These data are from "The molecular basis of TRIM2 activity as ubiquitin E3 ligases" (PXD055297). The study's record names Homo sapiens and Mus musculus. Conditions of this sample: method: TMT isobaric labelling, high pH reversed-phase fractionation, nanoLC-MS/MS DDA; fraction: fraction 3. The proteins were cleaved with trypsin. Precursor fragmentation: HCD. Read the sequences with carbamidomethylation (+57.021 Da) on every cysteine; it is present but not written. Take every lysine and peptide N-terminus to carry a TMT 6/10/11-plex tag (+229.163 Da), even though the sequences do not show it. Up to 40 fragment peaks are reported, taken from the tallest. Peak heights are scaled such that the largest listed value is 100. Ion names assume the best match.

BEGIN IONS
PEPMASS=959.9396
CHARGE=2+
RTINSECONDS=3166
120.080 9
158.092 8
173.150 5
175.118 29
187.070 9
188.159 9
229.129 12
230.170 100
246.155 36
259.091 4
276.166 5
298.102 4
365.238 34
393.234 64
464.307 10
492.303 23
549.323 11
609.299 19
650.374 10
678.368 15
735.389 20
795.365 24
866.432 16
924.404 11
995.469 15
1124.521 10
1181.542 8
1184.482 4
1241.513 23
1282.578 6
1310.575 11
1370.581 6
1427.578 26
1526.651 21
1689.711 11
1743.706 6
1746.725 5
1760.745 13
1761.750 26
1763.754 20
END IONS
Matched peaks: y1 at 175.118, y2 at 246.155, y5 at 609.299, y7 at 795.365, y8 at 924.404, y10 at 1184.482, y11 at 1241.513, y13 at 1427.578, y14 at 1526.651, b1 at 393.234, b2 at 492.303, b3 at 549.323, b4 at 678.368, b5 at 735.389, b6 at 866.432, b7 at 995.469, b8 at 1124.521, b9 at 1181.542, b10 at 1310.575, y1-NH3 at 158.092, y2-NH3 at 229.129, a1 at 365.238, a2 at 464.307, a4 at 650.374, a10 at 1282.578, GE internal at 187.070, EE internal at 259.091, F immonium at 120.080, whole tag at 230.170
Best match: YVGEGMEEGEFSEAR
How sure: almost certain
Molecular formula: C79[13C]4H124N19[15N]O30S | Precursor error: +1.5 ppm | Backbone bonds with an ion: 12 of 14 | Precursor neutral mass: 1917.865 Da | Cleavage: one end was not made by the enzyme | Order taken from the database: F11-E13